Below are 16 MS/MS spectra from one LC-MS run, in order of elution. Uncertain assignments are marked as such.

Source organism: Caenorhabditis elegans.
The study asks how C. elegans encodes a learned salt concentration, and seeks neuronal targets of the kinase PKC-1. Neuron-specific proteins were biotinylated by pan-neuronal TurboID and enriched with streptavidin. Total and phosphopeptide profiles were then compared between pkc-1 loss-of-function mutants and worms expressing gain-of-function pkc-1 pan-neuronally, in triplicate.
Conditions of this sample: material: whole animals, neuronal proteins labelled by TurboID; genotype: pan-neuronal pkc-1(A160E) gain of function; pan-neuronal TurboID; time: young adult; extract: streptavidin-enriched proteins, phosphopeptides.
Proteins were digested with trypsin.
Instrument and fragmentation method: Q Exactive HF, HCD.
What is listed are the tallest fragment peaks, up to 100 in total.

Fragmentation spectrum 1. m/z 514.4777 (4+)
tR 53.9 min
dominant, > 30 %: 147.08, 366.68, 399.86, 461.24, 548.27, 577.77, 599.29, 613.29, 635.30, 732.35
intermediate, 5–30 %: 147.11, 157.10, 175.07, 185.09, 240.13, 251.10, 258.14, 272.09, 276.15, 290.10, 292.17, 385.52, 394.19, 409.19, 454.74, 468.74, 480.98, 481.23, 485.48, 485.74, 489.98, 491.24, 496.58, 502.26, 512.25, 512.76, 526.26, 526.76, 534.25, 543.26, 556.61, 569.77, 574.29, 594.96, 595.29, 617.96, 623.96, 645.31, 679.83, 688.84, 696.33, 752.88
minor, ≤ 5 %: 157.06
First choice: SSDYKGGRPHS(ph)APSSGQEK
Probability correct: 0.99
Modifications: phosphorylation on S11 | Chemical formula: C81H128N27O34P | Theoretical neutral mass: 2053.8855 Da | Precursor mass error: -1.8 ppm
Identified fragments: 147.08 is a2, 147.11 is y1, 157.06 is b2-H2O, 157.10 is internal PS-CO, 175.07 is b2, 185.09 is internal PS, 258.14 is y2-H2O, 272.09 is b3-H2O, 276.15 is y2, 290.10 is b3, 292.17 is internal YK, 366.68 is y7^2, 461.24 is y4, 489.98 is precursor-H3PO4^4, 534.25 is b10-H2O^2, 543.26 is b10^2, 548.27 is y5, 577.77 is b11-H3PO4^2, 613.29 is b12-H3PO4^2, 635.30 is y6, 688.84 is y14-H3PO4^2, 732.35 is y7, 752.88 is y15-H3PO4^2

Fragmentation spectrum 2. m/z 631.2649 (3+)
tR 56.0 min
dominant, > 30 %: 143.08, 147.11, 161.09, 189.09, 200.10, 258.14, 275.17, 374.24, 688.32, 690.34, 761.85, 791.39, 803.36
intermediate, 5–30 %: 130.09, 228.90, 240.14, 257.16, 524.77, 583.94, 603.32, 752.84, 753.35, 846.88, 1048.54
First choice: TSTEES(ph)EEKTSNDVQK
Probability correct: 0.98
Modifications: phosphorylation on S6 | Chemical formula: C71H119N20O38P | Theoretical neutral mass: 1890.7732 Da | Precursor mass error: -0.2 ppm
Identified fragments: 130.09 is y1-NH3, 147.11 is y1, 161.09 is a2, 189.09 is b2, 257.16 is y2-H2O, 258.14 is y2-NH3, 275.17 is y2, 374.24 is y3, 524.77 is y9^2, 603.32 is y5, 688.32 is y12-H3PO4^2, 690.34 is y6, 752.84 is y13-H3PO4^2, 753.35 is y13-H3PO4^2 isotope, 791.39 is y7, 803.36 is y14-H3PO4^2, 846.88 is y15-H3PO4^2, 1048.54 is y9

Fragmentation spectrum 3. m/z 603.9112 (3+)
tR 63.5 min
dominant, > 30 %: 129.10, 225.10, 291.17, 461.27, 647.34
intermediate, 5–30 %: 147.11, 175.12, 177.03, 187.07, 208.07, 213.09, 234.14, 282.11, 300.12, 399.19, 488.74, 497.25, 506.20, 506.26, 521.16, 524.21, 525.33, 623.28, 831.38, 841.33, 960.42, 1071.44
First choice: SHPDSVEES(ph)DGEGLGSK
Probability correct: 0.99
Modifications: phosphorylation on S9 | Chemical formula: C69H109N20O35P | Theoretical neutral mass: 1808.7102 Da | Precursor mass error: +0.9 ppm
Identified fragments: 129.10 is y1-H2O, 147.11 is y1, 187.07 is internal GE, 213.09 is internal PD, 225.10 is b2, 234.14 is y2, 282.11 is internal PDS-H2O, 291.17 is y3, 300.12 is internal PDS, 399.19 is internal PDSV, 461.27 is y5, 506.20 is b5-H2O, 524.21 is b5, 623.28 is b6, 647.34 is y7, 831.38 is y9-H3PO4, 960.42 is y10-H3PO4

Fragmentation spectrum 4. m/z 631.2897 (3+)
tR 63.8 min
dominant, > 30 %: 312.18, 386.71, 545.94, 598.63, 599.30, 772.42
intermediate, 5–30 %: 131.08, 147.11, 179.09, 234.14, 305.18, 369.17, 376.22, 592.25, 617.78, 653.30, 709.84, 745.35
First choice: SASHDRT(ph)PSTPDAIAASK
Probability correct: 0.40
Other candidates: S(ph)ASHDRTPSTPDAIAASK [0.15]; SAS(ph)HDRTPSTPDAIAASK [0.15]; SASHDRTPST(ph)PDAIAASK [0.10]
The peaks do not settle the modification site.
Identified fragments (first sequence): 131.08 is a2, 147.11 is y1, 234.14 is y2, 305.18 is y3, 369.17 is b7-H3PO4^2, 376.22 is y4, 386.71 is y8^2, 598.63 is precursor-H3PO4^3, 617.78 is b12-H3PO4^2, 653.30 is b13-H3PO4^2, 709.84 is b14-H3PO4^2, 745.35 is b15-H3PO4^2, 772.42 is y8

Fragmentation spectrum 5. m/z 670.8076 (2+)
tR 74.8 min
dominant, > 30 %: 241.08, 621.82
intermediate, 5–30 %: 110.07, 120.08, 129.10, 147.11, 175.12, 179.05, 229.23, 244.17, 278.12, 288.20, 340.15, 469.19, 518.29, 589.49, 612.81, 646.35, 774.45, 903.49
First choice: (ac)-T(ph)DVEKQTEIR
Probability correct: 0.99
Modifications: acetylation on the N-terminus and phosphorylation on T1 | Chemical formula: C52H90N15O24P | Theoretical neutral mass: 1339.6021 Da | Precursor mass error: -1.1 ppm
Identified fragments: 175.12 is y1, 241.08 is b2-H3PO4, 288.20 is y2, 340.15 is b3-H3PO4, 469.19 is b4-H3PO4, 518.29 is y4, 621.82 is precursor-H3PO4^2, 646.35 is y5, 774.45 is y6, 903.49 is y7

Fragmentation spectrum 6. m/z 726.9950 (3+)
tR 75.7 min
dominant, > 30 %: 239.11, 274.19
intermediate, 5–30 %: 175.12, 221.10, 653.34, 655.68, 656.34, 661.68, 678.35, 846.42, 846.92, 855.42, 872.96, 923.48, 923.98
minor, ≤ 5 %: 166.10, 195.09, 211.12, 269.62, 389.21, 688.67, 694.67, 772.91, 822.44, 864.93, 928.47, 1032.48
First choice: HTTVGS(ph)IPAHS(ph)TGRLDDVR
Probability correct: 0.30
Other candidates: HTT(ph)VGSIPAHS(ph)TGRLDDVR [0.25]; HTTVGS(ph)IPAHST(ph)GRLDDVR [0.15]; HTT(ph)VGSIPAHST(ph)GRLDDVR [0.15]
The peaks do not settle the modification site.
Identified fragments (first sequence): 175.12 is y1, 211.12 is a2, 221.10 is b2-H2O, 239.11 is b2, 274.19 is y2, 389.21 is y3, 653.34 is y12-H3PO4^2, 678.35 is b7-H3PO4

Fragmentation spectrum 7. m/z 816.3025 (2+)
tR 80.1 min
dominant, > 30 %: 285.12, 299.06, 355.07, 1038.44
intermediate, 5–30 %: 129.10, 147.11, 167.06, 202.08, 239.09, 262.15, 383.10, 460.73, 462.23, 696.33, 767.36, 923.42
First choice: SNT(ph)IDS(ph)SASFAESR
Probability correct: 0.55
Other candidates: SNT(ph)IDSS(ph)ASFAESR [0.25]; S(ph)NTIDS(ph)SASFAESR [0.10]; S(ph)NTIDSS(ph)ASFAESR [0.05]
The peaks do not settle the modification site.
Identified fragments (first sequence): 202.08 is b2, 262.15 is y2, 285.12 is b3-H3PO4, 383.10 is b3, 462.23 is y4, 696.33 is y6, 767.36 is y7, 923.42 is y9-H3PO4, 1038.44 is y10-H3PO4

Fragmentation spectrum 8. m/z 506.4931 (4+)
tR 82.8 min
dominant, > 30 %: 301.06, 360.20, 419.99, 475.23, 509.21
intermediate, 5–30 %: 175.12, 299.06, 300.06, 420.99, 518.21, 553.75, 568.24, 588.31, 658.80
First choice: KES(ph)GTHVDTVVTTIDGQR
Probability correct: 0.30
Other candidates: KESGT(ph)HVDTVVTTIDGQR [0.25]; KESGTHVDTVVT(ph)TIDGQR [0.15]; KESGTHVDT(ph)VVTTIDGQR [0.10]
The peaks do not settle the modification site.
Identified fragments (first sequence): 175.12 is y1, 360.20 is y3, 475.23 is y4, 509.21 is b9-H2O^2, 518.21 is b9^2, 588.31 is y5, 658.80 is b12-H2O^2

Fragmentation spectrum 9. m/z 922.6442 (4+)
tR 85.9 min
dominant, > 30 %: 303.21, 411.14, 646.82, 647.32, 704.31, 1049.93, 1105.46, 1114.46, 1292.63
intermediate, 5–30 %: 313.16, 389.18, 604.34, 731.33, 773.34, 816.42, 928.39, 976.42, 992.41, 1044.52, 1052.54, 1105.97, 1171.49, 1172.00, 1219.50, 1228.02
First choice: SRS(ph)PPVSGQEQNLEDEGFTTEC(cam)DNNPDSVDRK
Probability correct: 0.80
Other candidates: S(ph)RSPPVSGQEQNLEDEGFTTEC(cam)DNNPDSVDRK [0.05]
The peaks do not settle the modification site.
Identified fragments (first sequence): 303.21 is y2, 313.16 is b3-H3PO4, 411.14 is b3, 604.34 is y5, 704.31 is b6, 773.34 is b7-H2O, 816.42 is y7, 976.42 is b9, 992.41 is y17^2, 1044.52 is y9, 1049.93 is y18^2, 1105.46 is b10, 1114.46 is y19^2, 1219.50 is y21-NH3^2, 1228.02 is y21^2

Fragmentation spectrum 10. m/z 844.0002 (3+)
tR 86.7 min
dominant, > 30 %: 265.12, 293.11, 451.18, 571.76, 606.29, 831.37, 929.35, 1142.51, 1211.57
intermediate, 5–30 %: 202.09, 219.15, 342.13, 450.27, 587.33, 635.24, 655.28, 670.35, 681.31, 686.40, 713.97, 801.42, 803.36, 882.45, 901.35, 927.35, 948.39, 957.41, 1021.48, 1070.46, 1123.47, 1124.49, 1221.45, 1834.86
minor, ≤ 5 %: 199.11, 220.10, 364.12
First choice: YEPEDSHS(ph)PVPS(ph)EDDVHGFVK
Probability correct: 0.65
Other candidates: YEPEDS(ph)HSPVPS(ph)EDDVHGFVK [0.20]
The peaks do not settle the modification site.
Identified fragments (first sequence): 265.12 is a2, 293.11 is b2, 342.13 is internal PED, 364.12 is internal S(ph)PV, 450.27 is y4, 587.33 is y5, 606.29 is y11-H3PO4^2, 655.28 is y11^2, 686.40 is y6, 801.42 is y7, 927.35 is b8-H3PO4, 957.41 is y17-H3PO4^2, 1070.46 is y19-H3PO4^2, 1123.47 is b10-H3PO4, 1211.57 is y11-H3PO4, 1221.45 is b10

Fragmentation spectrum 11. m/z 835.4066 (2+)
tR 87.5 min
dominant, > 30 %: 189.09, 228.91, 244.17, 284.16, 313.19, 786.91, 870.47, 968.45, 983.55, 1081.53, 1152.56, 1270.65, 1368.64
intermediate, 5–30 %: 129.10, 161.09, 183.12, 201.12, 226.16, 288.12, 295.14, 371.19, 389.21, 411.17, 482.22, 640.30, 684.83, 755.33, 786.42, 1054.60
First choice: STLSEALNVDTKS(ph)PK
Probability correct: 0.99
Modifications: phosphorylation on S13 | Chemical formula: C67H117N18O29P | Theoretical neutral mass: 1668.7971 Da | Precursor mass error: +0.9 ppm
Identified fragments: 129.10 is y1-H2O, 161.09 is a2, 189.09 is b2, 201.12 is internal LS, 226.16 is y2-H2O, 244.17 is y2, 284.16 is b3-H2O, 288.12 is internal SEA, 313.19 is y3-H3PO4, 371.19 is b4-H2O, 389.21 is b4, 411.17 is y3, 640.30 is y5, 684.83 is y12^2, 755.33 is y6, 786.42 is precursor-H3PO4^2, 870.47 is y8-H3PO4, 968.45 is y8, 983.55 is y9-H3PO4, 1054.60 is y10-H3PO4, 1081.53 is y9, 1152.56 is y10, 1270.65 is y12-H3PO4, 1368.64 is y12

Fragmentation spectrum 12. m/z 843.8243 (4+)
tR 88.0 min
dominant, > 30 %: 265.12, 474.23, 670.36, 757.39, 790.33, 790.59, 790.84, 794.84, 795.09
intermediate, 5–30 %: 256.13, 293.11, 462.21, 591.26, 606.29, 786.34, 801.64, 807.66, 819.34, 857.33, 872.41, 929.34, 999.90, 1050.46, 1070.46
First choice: SSVSHEDS(ph)PAAQYFHDNES(ph)DHDSPVPSDR
Probability correct: 0.30
Other candidates: SSVSHEDS(ph)PAAQY(ph)FHDNESDHDSPVPSDR [0.05]
The peaks do not settle the modification site.
Identified fragments (first sequence): 256.13 is b3-H2O, 474.23 is y4, 670.36 is y6, 757.39 is y7, 819.34 is precursor-H3PO4^4, 872.41 is y8, 999.90 is y17-H3PO4^2, 1050.46 is b11-H3PO4

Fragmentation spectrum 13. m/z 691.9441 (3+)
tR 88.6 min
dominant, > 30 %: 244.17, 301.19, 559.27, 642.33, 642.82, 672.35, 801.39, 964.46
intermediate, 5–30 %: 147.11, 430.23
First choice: KASC(cam)MS(ph)DSYYEIEEGPK
Probability correct: 0.40
Other candidates: KASC(cam)MSDS(ph)YYEIEEGPK [0.30]; KAS(ph)C(cam)MSDSYYEIEEGPK [0.25]
The peaks do not settle the modification site.
Identified fragments (first sequence): 147.11 is y1, 244.17 is y2, 301.19 is y3, 430.23 is y4, 559.27 is y5, 672.35 is y6, 801.39 is y7, 964.46 is y8

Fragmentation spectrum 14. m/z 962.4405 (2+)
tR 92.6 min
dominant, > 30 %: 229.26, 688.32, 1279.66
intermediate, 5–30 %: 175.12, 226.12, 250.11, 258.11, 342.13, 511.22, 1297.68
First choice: QETSTPQAILS(ph)PVDSDR
Probability correct: 0.85
Modifications: phosphorylation on S11 | Chemical formula: C76H127N22O34P | Theoretical neutral mass: 1922.8623 Da | Precursor mass error: +2.2 ppm
Identified fragments: 175.12 is y1, 226.12 is internal PQ, 258.11 is b2, 342.13 is b3-NH3, 688.32 is y6, 1279.66 is y12-H3PO4

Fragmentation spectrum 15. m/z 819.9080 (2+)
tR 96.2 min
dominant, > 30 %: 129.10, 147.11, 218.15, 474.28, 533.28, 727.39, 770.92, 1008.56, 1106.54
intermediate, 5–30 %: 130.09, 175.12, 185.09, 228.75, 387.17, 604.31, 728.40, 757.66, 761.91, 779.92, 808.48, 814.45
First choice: GFLRPSS(ph)PLAPSMAK
Probability correct: 0.75
Other candidates: GFLRPS(ph)SPLAPSMAK [0.15]
The peaks do not settle the modification site.
Identified fragments (first sequence): 129.10 is y1-H2O, 130.09 is y1-NH3, 147.11 is y1, 185.09 is internal PS, 218.15 is y2, 387.17 is internal APSM, 474.28 is b4, 533.28 is y5, 604.31 is y6, 727.39 is b7-H3PO4, 770.92 is precursor-H3PO4^2, 814.45 is y8, 1008.56 is b10-H3PO4, 1106.54 is b10

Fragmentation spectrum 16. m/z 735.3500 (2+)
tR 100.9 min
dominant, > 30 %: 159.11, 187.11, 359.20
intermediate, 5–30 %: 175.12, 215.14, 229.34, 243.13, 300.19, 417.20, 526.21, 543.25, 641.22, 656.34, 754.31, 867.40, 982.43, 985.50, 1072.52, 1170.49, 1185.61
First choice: SVLSTDILDS(ph)PSR
Probability correct: 0.95
Modifications: phosphorylation on S10 | Chemical formula: C58H101N16O26P | Theoretical neutral mass: 1468.6811 Da | Precursor mass error: +3.0 ppm
Identified fragments: 159.11 is a2, 175.12 is y1, 187.11 is b2, 300.19 is b3, 359.20 is y3, 526.21 is y4, 543.25 is y5-H3PO4, 641.22 is y5, 656.34 is y6-H3PO4, 754.31 is y6, 867.40 is y7, 982.43 is y8, 985.50 is y9-H3PO4, 1072.52 is y10-H3PO4, 1170.49 is y10, 1185.61 is y11-H3PO4